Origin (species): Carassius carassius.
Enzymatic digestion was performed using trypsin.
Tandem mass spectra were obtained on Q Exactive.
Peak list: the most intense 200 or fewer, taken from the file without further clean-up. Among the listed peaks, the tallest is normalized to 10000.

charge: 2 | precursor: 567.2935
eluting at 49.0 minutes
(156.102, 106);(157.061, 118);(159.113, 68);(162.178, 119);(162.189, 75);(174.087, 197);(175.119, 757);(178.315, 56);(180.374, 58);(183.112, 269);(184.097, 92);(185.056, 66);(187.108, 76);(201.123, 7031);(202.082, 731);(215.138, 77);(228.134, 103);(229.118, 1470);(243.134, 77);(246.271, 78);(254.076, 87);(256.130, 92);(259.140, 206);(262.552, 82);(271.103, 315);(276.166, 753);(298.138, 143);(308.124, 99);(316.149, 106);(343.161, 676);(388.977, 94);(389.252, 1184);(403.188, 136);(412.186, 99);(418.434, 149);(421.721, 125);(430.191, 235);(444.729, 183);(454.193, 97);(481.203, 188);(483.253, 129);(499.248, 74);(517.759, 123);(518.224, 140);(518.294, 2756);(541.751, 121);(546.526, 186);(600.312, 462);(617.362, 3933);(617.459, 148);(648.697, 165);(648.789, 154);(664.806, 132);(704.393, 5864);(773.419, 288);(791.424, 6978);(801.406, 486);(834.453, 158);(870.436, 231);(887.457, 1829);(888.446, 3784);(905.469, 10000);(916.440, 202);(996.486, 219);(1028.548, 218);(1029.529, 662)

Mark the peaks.
175.119 = y1; 276.166 = y2; 389.252 = y3; 518.294 = y4; 617.362 = y5; 704.393 = y6; 791.424 = y7; 905.469 = y8; 229.118 = b2; 343.161 = b3; 430.191 = b4; 259.140 = y2-NH3; 773.419 = y7-H2O; 887.457 = y8-H2O; 888.446 = y8-NH3; 444.729 = y8-NH3 2+; 412.186 = b4-H2O; 201.123 = a2; 159.113 = internal SV-CO; 174.087 = internal NS-CO; 187.108 = internal SV; 202.082 = internal NS; 215.138 = internal IT; 228.134 = internal LN; 243.134 = internal EI; 298.138 = internal SVE-H2O; 316.149 = internal SVE

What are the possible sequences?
{"DLNSSVEITR": "confident, 99%"}

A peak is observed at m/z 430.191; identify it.
Peak m/z 430.191 -> b4: the first 4 residues (DLNS), charge 1+.

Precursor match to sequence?
The m/z calculates to 567.2935, so the error is 0.0 ppm.